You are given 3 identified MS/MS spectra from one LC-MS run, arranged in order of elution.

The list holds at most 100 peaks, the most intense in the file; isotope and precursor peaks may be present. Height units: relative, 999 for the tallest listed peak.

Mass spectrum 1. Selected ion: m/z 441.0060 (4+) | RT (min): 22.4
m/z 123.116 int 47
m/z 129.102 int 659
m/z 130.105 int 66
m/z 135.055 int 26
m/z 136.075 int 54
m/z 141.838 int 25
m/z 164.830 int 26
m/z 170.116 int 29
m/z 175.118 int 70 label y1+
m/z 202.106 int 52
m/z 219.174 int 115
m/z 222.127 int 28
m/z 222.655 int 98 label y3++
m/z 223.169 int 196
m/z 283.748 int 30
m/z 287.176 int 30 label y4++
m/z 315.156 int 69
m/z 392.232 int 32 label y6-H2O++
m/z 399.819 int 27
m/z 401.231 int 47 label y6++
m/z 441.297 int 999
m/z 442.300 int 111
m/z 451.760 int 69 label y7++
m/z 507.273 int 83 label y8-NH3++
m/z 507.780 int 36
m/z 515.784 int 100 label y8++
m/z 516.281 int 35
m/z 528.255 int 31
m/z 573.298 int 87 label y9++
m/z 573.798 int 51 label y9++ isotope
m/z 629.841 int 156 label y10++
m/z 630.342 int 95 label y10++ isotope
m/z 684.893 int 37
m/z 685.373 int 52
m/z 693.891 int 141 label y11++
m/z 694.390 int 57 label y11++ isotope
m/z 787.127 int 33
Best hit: FKVKIDQTVEELRR [almost certain, 99%]

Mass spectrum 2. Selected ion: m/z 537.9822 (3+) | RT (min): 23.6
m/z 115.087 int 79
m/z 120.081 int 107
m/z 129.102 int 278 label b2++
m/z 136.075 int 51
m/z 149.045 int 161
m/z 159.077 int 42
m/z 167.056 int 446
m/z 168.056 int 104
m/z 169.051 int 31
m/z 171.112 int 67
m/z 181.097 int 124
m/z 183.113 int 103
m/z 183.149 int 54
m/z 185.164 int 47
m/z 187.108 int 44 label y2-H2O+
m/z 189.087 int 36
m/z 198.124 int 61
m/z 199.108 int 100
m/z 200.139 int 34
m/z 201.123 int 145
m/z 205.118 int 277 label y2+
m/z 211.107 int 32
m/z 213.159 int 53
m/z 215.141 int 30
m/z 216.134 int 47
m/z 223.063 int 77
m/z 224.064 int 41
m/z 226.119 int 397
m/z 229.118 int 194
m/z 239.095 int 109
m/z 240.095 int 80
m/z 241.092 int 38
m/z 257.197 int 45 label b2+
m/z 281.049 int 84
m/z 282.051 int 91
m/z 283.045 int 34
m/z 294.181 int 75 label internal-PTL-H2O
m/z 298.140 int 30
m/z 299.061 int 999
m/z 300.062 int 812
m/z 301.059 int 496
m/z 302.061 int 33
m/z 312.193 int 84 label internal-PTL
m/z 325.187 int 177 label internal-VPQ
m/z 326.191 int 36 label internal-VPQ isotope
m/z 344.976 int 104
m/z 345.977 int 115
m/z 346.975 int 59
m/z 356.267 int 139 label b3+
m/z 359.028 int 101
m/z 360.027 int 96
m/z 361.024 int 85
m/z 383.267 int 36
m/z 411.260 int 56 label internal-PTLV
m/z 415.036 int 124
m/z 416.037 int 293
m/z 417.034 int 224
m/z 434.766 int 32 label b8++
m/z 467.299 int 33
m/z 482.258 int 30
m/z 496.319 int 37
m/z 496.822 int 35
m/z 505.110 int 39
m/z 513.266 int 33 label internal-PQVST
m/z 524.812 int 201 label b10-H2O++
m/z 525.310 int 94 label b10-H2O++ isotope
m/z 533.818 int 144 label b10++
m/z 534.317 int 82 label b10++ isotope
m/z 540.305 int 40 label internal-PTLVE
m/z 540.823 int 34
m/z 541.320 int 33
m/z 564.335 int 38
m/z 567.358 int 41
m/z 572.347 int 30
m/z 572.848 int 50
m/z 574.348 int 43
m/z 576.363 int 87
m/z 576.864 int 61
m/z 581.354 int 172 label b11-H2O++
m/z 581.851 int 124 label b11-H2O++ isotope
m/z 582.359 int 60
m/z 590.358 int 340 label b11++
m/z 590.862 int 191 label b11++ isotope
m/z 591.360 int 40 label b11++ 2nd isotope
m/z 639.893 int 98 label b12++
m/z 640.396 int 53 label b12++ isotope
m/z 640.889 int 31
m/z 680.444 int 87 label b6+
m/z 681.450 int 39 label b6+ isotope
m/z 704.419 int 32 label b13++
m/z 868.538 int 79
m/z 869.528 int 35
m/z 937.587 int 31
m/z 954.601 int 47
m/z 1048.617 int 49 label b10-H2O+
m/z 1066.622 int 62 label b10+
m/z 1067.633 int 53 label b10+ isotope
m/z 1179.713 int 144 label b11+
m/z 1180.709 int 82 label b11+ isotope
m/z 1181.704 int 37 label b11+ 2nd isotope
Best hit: KKVPQVSTPTLVEVS [almost certain, 98%]

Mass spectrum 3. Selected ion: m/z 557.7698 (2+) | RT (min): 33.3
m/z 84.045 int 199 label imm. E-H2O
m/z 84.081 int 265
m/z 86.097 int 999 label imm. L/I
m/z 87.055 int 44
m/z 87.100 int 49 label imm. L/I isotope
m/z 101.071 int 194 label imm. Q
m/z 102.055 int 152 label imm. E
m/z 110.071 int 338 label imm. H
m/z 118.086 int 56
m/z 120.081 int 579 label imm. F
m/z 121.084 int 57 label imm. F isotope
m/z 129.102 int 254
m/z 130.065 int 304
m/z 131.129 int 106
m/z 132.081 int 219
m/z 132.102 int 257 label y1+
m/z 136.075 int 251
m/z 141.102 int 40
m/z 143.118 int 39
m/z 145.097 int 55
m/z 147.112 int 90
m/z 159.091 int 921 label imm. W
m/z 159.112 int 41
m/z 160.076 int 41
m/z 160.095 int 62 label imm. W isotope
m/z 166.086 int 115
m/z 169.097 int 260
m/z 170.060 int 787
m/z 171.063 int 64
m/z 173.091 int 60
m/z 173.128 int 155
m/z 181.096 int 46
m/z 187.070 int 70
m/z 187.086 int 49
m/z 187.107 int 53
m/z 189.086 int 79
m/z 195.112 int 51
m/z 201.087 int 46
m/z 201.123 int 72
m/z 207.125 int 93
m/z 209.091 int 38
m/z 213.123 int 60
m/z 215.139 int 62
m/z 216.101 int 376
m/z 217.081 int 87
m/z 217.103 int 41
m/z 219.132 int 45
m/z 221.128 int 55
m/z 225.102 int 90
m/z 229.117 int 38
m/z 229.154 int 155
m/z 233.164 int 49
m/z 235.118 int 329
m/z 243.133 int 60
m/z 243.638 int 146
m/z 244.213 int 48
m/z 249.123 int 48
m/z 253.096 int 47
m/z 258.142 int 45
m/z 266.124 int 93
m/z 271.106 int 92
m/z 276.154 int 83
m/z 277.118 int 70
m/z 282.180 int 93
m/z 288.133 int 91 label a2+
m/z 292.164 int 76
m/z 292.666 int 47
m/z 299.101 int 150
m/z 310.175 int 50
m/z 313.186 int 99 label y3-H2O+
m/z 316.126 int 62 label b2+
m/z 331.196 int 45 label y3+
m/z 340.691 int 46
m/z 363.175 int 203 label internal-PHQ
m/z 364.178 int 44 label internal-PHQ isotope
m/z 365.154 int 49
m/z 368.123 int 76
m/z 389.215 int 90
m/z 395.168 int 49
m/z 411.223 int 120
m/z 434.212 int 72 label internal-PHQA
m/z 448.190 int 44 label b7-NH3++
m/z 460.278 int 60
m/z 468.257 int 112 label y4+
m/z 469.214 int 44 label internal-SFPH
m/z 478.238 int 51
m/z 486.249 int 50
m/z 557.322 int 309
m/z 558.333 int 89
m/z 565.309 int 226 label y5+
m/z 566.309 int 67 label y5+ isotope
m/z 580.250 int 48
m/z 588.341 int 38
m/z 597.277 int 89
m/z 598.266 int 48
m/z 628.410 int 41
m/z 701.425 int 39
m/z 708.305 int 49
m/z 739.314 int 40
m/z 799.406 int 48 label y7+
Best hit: WESFPHQAL [highly likely, 90%]

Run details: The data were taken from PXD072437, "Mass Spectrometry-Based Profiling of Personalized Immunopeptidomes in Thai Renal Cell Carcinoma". Sample organism: Homo sapiens. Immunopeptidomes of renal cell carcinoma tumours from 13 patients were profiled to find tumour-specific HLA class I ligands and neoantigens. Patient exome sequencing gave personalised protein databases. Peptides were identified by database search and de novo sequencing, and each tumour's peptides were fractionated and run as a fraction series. Sample conditions: material: kidney tumour tissue; clinical group: renal cell carcinoma; extract: HLA class I immunopeptides (W6/32 immunoprecipitation); fraction: 4. Enzyme: none (no digestion step). Instrument of acquisition: Q Exactive HF.